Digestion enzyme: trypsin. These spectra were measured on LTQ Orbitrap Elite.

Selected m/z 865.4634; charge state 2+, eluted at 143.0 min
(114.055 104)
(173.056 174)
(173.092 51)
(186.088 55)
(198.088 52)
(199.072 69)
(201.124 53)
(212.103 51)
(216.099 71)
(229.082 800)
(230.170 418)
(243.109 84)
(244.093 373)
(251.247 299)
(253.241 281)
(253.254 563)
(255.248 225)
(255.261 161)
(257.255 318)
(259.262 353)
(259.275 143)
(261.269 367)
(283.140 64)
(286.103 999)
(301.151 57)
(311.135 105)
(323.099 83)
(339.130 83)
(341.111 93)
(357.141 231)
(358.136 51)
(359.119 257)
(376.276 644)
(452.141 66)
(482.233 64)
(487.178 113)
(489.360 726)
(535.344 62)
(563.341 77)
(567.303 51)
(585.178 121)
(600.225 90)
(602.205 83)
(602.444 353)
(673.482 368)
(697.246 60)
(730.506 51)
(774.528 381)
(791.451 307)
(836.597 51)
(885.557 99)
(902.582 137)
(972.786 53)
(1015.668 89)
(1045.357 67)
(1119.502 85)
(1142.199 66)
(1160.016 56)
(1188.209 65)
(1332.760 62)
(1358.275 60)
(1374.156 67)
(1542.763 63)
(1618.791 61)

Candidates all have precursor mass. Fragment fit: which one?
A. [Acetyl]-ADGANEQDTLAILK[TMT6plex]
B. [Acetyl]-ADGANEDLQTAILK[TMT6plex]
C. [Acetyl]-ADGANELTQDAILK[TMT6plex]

Option B. b and y ion matches: 9 for A, 12 for B and 9 for C.

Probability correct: 99%
Peak assignments: {"286.103": "b3", "229.082": "b2", "489.360": "y2", "376.276": "y1", "230.170": "intact tag", "774.528": "y5", "244.093": "internal-NE", "673.482": "y4", "602.444": "y3", "359.119": "internal-NED", "357.141": "b4", "173.056": "internal-DG", "902.582": "y6", "114.055": "b1", "885.557": "y6-NH3", "341.111": "internal-NED-H2O", "600.225": "b6", "1015.668": "y7", "243.109": "internal-GAN", "339.130": "b4-H2O", "216.099": "internal-NE-CO", "283.140": "internal-QTA-H2O", "697.246": "b7-H2O", "301.151": "internal-QTA", "186.088": "internal-AN", "358.136": "internal-DGAN", "173.092": "internal-TA"}